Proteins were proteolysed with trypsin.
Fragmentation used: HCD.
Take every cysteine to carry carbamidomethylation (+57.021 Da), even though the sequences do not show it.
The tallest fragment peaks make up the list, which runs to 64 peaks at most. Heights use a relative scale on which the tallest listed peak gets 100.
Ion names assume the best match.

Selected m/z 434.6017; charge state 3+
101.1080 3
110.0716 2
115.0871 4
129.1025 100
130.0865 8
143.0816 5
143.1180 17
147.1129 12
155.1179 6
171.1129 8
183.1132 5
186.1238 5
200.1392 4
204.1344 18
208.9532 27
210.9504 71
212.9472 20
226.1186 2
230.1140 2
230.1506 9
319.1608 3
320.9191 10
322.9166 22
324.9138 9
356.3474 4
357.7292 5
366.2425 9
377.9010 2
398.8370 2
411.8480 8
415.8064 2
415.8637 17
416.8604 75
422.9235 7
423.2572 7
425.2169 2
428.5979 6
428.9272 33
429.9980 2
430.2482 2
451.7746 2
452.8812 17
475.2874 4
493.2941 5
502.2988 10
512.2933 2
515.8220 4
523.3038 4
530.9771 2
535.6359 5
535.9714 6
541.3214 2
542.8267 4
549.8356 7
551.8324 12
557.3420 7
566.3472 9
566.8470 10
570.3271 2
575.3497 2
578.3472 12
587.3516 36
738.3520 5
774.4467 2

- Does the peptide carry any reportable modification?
  No modifications to list.

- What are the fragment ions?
    129.10 y1-H2O
  587.35 y11++
  428.93 precursor-NH3+++
  204.13 y2
  551.83 y10++
  578.35 b11++
  147.11 y1
  502.30 y9++
  130.09 y1-NH3
  549.84 b10++
  557.34 y5-H2O
  428.60 precursor-H2O+++
  493.29 y9-H2O++
  186.12 y2-H2O
  183.11 b2-NH3
  542.83 y10-H2O++
  200.14 b2
  319.16 y3
  101.11 a1
  774.45 y7
  575.35 y5
  541.32 b10-NH3++
  451.77 y8++

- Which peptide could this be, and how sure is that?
  1. KAVTKAQKKDGK, high

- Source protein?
  Histone H2B type 3-B (H2BC26, Q8N257), residues 17 to 28 (other genes whose proteins hold it: 11).

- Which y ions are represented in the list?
  y1, y2, y3, y5, y7, y8, y9, y10 and y11.

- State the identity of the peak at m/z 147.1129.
  You are looking at y1 at m/z 147.1129, which corresponds to the last residue (K), charge 1+.